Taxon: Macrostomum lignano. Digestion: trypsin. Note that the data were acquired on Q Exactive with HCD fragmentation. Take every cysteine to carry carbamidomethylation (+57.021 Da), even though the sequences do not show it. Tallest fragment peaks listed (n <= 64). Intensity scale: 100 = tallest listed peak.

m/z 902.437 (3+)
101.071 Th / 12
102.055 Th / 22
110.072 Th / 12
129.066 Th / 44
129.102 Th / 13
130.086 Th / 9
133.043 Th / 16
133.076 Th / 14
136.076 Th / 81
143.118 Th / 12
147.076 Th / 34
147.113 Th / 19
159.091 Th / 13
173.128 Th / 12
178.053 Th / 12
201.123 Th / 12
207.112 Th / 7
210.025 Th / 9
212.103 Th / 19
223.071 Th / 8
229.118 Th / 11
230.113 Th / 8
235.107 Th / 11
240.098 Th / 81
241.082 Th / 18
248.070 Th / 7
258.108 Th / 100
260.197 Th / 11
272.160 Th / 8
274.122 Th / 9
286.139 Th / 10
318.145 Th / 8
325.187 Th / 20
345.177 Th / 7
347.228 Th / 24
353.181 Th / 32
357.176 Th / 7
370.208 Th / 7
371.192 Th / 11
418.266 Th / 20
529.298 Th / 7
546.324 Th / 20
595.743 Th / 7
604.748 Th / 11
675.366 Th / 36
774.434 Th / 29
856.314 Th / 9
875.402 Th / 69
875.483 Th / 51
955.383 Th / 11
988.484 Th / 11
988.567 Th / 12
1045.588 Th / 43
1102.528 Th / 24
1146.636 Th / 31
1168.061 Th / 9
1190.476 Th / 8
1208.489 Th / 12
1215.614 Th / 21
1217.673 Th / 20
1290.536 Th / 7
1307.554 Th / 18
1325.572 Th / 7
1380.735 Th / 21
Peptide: EQICGGGWHNSVYATGLTVEQASLK
Estimated probability: 0.99
Elemental formula: C117H181N33O39S; Bonds covered: 15 of 24; Measured neutral mass: 2704.289 Da
Peak assignments: y1 147.11, y2 260.20, y3 347.23, y4 418.27, y5 546.32, y6 675.37, y7 774.43, y8 875.48, y9 988.57, y10 1045.59, y11 1146.64, y12 1217.67, y13 1380.74, y22²⁺ 1168.06, b2 258.11, b3 371.19, b12 1325.57, y1-H2O 129.10, y1-NH3 130.09, y4-NH3²⁺ 201.12, y5-NH3 529.30, b2-H2O 240.10, b2-NH3 241.08, b3-H2O 353.18, b11-H2O 1208.49, b11-H2O²⁺ 604.75, b12-H2O 1307.55, a1 102.06, a2 230.11, int. YA-CO 207.11, int. VE 229.12, int. YA 235.11, int. TGL 272.16, int. IC 274.12, int. VEQ 357.18, imm Q 101.07, imm H 110.07, imm C(cam) 133.04, imm Y 136.08, imm W 159.09